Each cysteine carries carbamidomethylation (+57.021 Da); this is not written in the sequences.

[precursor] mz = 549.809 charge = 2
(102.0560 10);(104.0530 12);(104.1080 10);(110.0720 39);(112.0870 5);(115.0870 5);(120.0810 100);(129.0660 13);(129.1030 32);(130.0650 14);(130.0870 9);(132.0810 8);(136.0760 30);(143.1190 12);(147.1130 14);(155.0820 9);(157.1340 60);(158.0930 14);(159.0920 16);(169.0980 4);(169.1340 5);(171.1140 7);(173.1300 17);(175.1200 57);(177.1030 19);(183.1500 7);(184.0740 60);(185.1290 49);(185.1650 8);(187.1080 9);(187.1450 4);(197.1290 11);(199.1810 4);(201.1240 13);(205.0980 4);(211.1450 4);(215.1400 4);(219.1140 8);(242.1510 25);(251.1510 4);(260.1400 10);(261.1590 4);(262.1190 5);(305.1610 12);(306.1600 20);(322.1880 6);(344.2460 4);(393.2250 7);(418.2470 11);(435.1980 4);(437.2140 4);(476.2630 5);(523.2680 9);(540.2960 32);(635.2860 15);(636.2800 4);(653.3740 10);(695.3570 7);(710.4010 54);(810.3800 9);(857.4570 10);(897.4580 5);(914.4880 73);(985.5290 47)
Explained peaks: 112.09 -> immonium R-NH3; 120.08 -> immonium F; 129.07 -> internal-AG; 143.12 -> internal-GI-CO; 157.13 -> a2; 158.09 -> y1-NH3; 171.11 -> internal-GI; 175.12 -> y1; 177.10 -> internal-GF-CO; 185.13 -> b2; 205.10 -> internal-GF; 219.11 -> internal-FA; 242.15 -> b3; 261.16 -> internal-IF; 262.12 -> internal-GFG; 305.16 -> y2-NH3; 322.19 -> y2; 393.23 -> y3; 523.27 -> y4-NH3; 540.30 -> y4; 653.37 -> y5; 710.40 -> y6; 897.46 -> y8-NH3; 914.49 -> y8; 985.53 -> y9
Candidates, best first:
- IAGFGIFAFR, probability 99%
Modifications: none
Formula: C55H79N13O11
Calculated mass: 1097.6022 Da
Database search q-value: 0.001
Source protein: Amidophosphoribosyltransferase (ad-7, F5HFP2)
Residues: 179-188
Peptide ends: one end was not made by the enzyme
Residues the ladder does not order: none

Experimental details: Sample source (organism): Neurospora crassa. Conditions of this sample: strain: FGSC 2489; genotype: wild type; medium: Vogel's salts, pre-grown on 2% sucrose; treatment: D-xylose; dose: 2 mM; time: 2 minute. Peptides were produced with trypsin as the protease. The mass spectrometer was Q Exactive.